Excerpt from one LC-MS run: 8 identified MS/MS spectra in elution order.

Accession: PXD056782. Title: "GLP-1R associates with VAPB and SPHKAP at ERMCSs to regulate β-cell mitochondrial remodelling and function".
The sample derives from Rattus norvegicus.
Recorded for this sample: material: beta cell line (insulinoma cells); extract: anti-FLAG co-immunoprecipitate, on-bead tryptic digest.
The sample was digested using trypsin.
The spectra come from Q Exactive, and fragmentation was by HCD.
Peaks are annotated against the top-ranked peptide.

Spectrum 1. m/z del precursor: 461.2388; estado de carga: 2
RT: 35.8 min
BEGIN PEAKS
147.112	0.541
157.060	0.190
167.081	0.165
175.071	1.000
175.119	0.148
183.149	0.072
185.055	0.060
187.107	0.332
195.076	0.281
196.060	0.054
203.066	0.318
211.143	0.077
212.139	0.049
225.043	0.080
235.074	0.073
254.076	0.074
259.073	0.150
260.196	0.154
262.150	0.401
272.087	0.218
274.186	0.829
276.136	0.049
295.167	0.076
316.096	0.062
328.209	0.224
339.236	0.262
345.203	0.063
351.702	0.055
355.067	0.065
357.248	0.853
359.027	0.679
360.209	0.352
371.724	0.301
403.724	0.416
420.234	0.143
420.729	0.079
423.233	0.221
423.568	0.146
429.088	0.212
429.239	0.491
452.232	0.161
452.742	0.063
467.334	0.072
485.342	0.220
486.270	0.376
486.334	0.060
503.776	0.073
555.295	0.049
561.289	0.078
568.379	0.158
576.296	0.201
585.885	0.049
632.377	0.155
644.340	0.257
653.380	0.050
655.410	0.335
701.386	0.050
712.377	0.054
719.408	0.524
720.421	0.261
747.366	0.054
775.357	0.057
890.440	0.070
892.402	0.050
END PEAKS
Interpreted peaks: 147.11 is y1 | 260.20 is y2 | 357.25 is y3 | 485.34 is y4 | 632.38 is y5 | 719.41 is y6 | 360.21 is y6++ | 403.72 is y7++ | 203.07 is b2 | 775.36 is b7 | 339.24 is y3-H2O | 467.33 is y4-H2O | 568.38 is y5-CH4SO | 655.41 is y6-CH4SO | 328.21 is y6-CH4SO++ | 371.72 is y7-CH4SO++ | 185.06 is b2-H2O | 272.09 is b3-H2O | 175.07 is a2 | 747.37 is a7 | 429.24 is prec-CH4SO++ | 452.23 is prec-H2O++ | 486.27 is internal M[+15.9949]KPL
Likeliest peptide: DSSM[+15.9949]KPLK
Reliability: secure

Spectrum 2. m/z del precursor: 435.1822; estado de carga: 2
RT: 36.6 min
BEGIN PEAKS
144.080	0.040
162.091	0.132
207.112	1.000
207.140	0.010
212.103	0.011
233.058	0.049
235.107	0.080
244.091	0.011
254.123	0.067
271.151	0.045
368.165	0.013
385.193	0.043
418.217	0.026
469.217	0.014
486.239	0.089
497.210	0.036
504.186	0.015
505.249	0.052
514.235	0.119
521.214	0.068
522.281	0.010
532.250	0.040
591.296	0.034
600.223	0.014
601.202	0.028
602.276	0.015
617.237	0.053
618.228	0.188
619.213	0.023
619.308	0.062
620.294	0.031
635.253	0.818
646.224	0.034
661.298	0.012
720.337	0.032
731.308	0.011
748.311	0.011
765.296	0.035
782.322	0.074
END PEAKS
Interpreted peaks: 521.21 is y4 | 635.25 is y5 | 782.32 is y6 | 235.11 is b2 | 505.25 is b4 | 233.06 is y2-H2O | 504.19 is y4-NH3 | 618.23 is y5-NH3 | 765.30 is y6-NH3 | 731.31 is b6-NH3 | 207.11 is a2 | 244.09 is internal NE | 271.15 is internal NR | 385.19 is internal NRN | 418.22 is internal FNR | 514.24 is internal NRNE
Likeliest peptide: SFNRNEC
Reliability: secure

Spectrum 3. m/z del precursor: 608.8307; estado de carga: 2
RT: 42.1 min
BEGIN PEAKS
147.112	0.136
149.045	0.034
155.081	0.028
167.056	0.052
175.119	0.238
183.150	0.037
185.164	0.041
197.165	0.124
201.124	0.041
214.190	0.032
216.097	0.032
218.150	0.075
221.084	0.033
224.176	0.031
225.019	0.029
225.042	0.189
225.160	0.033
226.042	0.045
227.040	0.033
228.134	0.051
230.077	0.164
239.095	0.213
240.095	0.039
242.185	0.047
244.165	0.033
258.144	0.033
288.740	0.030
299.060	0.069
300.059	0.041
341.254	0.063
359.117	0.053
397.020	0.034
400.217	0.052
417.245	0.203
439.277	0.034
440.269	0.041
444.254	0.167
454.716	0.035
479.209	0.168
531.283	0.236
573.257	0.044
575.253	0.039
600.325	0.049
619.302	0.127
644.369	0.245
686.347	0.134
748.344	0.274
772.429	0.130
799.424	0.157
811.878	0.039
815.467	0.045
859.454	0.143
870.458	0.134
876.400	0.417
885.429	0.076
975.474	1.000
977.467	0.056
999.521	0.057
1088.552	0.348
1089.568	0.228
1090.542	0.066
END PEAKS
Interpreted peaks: 175.12 is y1 | 417.25 is y3 | 619.30 is y5 | 748.34 is y6 | 876.40 is y7 | 975.47 is y8 | 1088.55 is y9 | 242.19 is b2 | 341.25 is b3 | 400.22 is y3-NH3 | 224.18 is b2-H2O | 225.16 is b2-NH3 | 214.19 is a2 | 228.13 is internal VQ
Likeliest peptide: KIVQESDLER
Reliability: secure

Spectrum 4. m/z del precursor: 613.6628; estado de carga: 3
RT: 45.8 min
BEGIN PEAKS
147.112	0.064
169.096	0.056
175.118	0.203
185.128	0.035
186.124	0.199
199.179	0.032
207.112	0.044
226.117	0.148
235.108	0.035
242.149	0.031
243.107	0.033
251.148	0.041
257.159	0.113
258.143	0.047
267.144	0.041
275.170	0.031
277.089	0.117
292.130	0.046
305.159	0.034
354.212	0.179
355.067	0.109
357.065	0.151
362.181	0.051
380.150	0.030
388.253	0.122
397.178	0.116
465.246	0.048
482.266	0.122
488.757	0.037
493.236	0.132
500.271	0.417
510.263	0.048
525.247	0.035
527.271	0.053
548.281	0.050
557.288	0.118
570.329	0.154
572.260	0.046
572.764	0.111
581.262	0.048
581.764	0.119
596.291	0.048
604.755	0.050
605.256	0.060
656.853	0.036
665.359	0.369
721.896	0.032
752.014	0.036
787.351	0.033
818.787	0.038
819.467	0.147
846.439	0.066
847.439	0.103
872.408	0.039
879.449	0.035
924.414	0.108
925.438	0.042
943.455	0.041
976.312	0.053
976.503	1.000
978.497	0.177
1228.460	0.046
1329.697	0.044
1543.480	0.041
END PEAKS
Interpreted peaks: 175.12 is y1 | 879.45 is y8 | 976.50 is y9 | 488.76 is y9++ | 1329.70 is y13 | 665.36 is y13++ | 721.90 is y14++ | 397.18 is b4 | 510.26 is b5 | 656.85 is y13-NH3++ | 380.15 is b4-NH3 | 493.24 is b5-NH3 | 846.44 is b9-NH3 | 482.27 is a5 | 226.12 is internal PAG | 257.16 is internal AGK | 354.21 is internal PAGK
Likeliest peptide: GPQNIPAGKPSLQTSSTR
Reliability: probable

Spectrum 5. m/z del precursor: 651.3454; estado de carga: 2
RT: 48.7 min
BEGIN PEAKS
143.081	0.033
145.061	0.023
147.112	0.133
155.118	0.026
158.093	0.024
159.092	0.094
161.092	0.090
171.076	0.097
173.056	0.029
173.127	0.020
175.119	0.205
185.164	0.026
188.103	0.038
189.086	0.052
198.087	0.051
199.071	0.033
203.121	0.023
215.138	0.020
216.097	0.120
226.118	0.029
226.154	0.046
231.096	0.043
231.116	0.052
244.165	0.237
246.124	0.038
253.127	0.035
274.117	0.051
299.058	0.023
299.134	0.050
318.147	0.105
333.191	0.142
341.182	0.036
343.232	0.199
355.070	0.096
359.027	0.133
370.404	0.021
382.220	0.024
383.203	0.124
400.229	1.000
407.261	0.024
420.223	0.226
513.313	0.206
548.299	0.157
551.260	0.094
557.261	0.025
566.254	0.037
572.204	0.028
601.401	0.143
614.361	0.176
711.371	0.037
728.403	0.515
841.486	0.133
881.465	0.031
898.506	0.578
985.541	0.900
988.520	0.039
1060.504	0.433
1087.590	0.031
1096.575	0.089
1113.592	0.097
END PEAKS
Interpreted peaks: 175.12 is y1 | 400.23 is y3 | 513.31 is y4 | 614.36 is y5 | 728.40 is y6 | 841.49 is y7 | 898.51 is y8 | 985.54 is y9 | 1113.59 is y10 | 189.09 is b2 | 158.09 is y1-NH3 | 382.22 is y3-H2O | 383.20 is y3-NH3 | 711.37 is y6-NH3 | 1096.58 is y10-NH3 | 548.30 is y10-H2O++ | 171.08 is b2-H2O | 299.13 is b3-H2O | 557.26 is b6-NH3 | 161.09 is a2 | 145.06 is internal SG | 188.10 is internal SQ-CO | 198.09 is internal SQ-H2O | 215.14 is internal TL | 216.10 is internal SQ | 226.12 is internal PQ
Likeliest peptide: TSQSGLNTLPQR
Reliability: secure

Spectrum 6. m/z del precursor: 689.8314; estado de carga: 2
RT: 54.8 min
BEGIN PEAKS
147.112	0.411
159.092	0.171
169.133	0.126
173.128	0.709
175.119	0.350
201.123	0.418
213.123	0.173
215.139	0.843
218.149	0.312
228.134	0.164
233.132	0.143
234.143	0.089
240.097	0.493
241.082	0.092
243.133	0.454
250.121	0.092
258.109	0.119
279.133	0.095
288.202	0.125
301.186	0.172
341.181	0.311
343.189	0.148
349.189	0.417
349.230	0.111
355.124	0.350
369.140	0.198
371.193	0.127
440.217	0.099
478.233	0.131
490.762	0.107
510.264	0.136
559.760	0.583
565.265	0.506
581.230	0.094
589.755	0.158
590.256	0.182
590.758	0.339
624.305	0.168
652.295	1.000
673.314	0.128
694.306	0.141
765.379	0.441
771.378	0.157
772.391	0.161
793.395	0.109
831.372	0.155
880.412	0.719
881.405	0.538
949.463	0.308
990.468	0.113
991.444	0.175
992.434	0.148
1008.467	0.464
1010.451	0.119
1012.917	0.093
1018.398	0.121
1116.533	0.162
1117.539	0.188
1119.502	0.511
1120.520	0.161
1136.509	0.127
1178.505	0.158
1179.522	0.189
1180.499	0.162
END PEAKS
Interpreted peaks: 147.11 is y1 | 218.15 is y2 | 349.19 is y3 | 478.23 is y4 | 565.27 is y5 | 652.30 is y6 | 765.38 is y7 | 880.41 is y8 | 1008.47 is y9 | 243.13 is b2 | 371.19 is b3 | 201.12 is y2-NH3 | 991.44 is y9-NH3 | 1119.50 is y10-NH3 | 559.76 is y10-H2O++ | 215.14 is a2 | 240.10 is internal EQ-H2O | 258.11 is internal EQ
Likeliest peptide: LEQQDLSSEMAK
Reliability: secure

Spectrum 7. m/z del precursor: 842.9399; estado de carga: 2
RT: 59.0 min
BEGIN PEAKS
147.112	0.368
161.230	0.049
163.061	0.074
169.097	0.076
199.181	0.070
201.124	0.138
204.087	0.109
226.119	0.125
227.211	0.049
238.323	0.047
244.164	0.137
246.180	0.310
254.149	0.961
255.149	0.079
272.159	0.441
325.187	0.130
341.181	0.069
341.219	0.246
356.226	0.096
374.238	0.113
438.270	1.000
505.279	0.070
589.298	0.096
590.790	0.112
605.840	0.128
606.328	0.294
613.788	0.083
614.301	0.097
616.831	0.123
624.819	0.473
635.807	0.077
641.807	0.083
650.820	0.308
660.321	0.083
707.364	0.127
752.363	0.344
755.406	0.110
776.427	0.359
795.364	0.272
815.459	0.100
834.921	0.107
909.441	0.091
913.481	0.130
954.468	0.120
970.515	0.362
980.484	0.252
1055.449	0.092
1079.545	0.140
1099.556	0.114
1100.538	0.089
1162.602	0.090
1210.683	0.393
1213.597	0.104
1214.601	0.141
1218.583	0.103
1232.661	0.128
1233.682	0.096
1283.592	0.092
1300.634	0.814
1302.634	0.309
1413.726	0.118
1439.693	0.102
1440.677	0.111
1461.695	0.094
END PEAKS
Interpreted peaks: 147.11 is y1 | 246.18 is y2 | 374.24 is y3 | 505.28 is y4 | 606.33 is y5 | 776.43 is y7 | 913.48 is y8 | 970.52 is y9 | 1099.56 is y10 | 1213.60 is y11 | 1300.63 is y12 | 650.82 is y12++ | 1413.73 is y13 | 707.36 is y13++ | 272.16 is b3 | 909.44 is b9 | 980.48 is b10 | 1079.55 is b11 | 590.79 is b12++ | 1439.69 is b14 | 356.23 is y3-H2O | 589.30 is y5-NH3 | 1283.59 is y12-NH3 | 641.81 is y12-H2O++ | 254.15 is b3-H2O | 1162.60 is b12-H2O | 244.16 is a3 | 201.12 is internal SL | 1214.60 is y11 13C
Likeliest peptide: ASLLSNEGHAVTMQVK
Reliability: secure

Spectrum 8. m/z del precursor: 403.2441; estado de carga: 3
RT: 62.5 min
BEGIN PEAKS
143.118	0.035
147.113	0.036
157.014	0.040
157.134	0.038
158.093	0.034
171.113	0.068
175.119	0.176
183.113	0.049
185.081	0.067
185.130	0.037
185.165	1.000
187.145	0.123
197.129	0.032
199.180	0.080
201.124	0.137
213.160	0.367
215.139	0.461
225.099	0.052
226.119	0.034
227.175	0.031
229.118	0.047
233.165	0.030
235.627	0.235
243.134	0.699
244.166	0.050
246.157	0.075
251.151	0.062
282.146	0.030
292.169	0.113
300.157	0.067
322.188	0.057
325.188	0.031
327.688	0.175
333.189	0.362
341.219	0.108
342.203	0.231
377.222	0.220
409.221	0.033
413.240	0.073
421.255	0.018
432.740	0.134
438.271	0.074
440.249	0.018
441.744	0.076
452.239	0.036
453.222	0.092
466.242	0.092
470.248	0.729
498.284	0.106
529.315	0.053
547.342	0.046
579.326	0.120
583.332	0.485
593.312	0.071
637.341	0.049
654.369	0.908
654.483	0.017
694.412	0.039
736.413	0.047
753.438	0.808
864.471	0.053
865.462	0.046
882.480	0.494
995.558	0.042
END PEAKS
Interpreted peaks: 175.12 is y1 | 246.16 is y2 | 333.19 is y3 | 470.25 is y4 | 235.63 is y4++ | 583.33 is y5 | 292.17 is y5++ | 654.37 is y6 | 327.69 is y6++ | 753.44 is y7 | 377.22 is y7++ | 882.48 is y8 | 441.74 is y8++ | 995.56 is y9 | 498.28 is y9++ | 213.16 is b2 | 438.27 is b8++ | 158.09 is y1-NH3 | 452.24 is y4-H2O | 453.22 is y4-NH3 | 637.34 is y6-NH3 | 736.41 is y7-NH3 | 864.47 is y8-H2O | 865.46 is y8-NH3 | 432.74 is y8-H2O++ | 185.17 is a2 | 143.12 is internal VA-CO | 157.13 is internal AL-CO | 171.11 is internal VA | 185.13 is internal AL | 201.12 is internal EV-CO | 215.14 is internal LE-CO | 225.10 is internal HS | 229.12 is internal EV | 243.13 is internal LE | 251.15 is internal LH | 282.15 is internal EVA-H2O | 300.16 is internal EVA | 322.19 is internal ALH | 342.20 is internal VLE | 409.22 is internal ALHS | 413.24 is internal LEVA | 421.26 is internal VALH
Likeliest peptide: IVLEVALHSAR
Reliability: secure